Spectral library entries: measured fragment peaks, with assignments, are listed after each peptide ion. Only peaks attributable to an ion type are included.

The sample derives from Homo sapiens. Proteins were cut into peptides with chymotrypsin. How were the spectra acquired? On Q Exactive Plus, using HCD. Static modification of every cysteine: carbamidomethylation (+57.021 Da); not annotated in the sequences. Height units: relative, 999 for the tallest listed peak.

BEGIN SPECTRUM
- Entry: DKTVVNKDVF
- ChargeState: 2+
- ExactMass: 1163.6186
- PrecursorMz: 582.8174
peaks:
120.081,351 "imm. F"
166.086,483 "y1"
173.128,136 "int TV-CO"
187.108,135 "int DV-CO"
201.123,137 "int TV"
215.102,104 "int DV"
216.134,157 "a2"
226.118,999 "b2-H2O"
243.146,198 "int NK"
244.129,775 "b2"
265.154,136 "y2"
327.167,174 "b3-H2O"
342.213,111 "int VNK"
343.197,114 "int KDV"
345.177,268 "b3"
358.173,122 "int NKD"
426.233,126 "b4-H2O"
441.738,153 "b8-H2O++"
444.246,161 "b4"
450.743,341 "b8++"
457.241,329 "int VNKD"
491.270,87 "b9-H2O++"
500.276,145 "b9++"
508.275,168 "y4"
525.304,181 "y9++"
543.318,95 "b5"
573.811,94 "precursor-H2O++"
574.313,128 "precursor-H2O++ M+1"
622.321,298 "y5"
639.348,129 "b6-H2O"
640.334,88 "b6-NH3"
657.356,256 "b6"
721.389,268 "y6"
820.453,218 "y7"
882.468,106 "b8-H2O"
900.476,152 "b8"
921.502,277 "y8"
999.540,103 "b9"
END SPECTRUM
Match confidence: almost certain

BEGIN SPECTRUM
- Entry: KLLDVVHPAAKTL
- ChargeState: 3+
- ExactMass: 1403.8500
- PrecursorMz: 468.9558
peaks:
110.071,999 "imm. H"
132.102,231 "y1"
169.097,111 "int PA"
199.180,157 "int LL-CO"
200.139,220 "int AK"
215.138,105 "y2-H2O"
227.175,47 "int LL"
229.117,67 "int LD"
233.148,198 "y2"
240.134,210 "int PAA"
242.186,67 "b2"
300.689,360 "y6++"
328.186,104 "int LDV"
336.200,51 "int VVH"
342.201,88 "int LLD"
361.247,55 "y3"
368.228,189 "int PAAK"
369.220,139 "y7++"
394.737,80 "b7-NH3++"
403.247,68 "b7++"
432.283,46 "y4"
433.255,48 "int VVHP"
463.279,103 "precursor-NH3+++"
487.287,94 "b9++"
503.319,90 "y5"
516.790,54 "y10-H2O++"
552.340,75 "b5-NH3"
569.365,85 "b5"
582.346,140 "y11++"
600.370,398 "y6"
638.881,60 "y12++"
651.409,59 "b6-NH3"
668.432,171 "b6"
777.501,48 "a7"
805.484,105 "b7"
1044.606,63 "b10"
1050.592,66 "y10"
END SPECTRUM
Match confidence: almost certain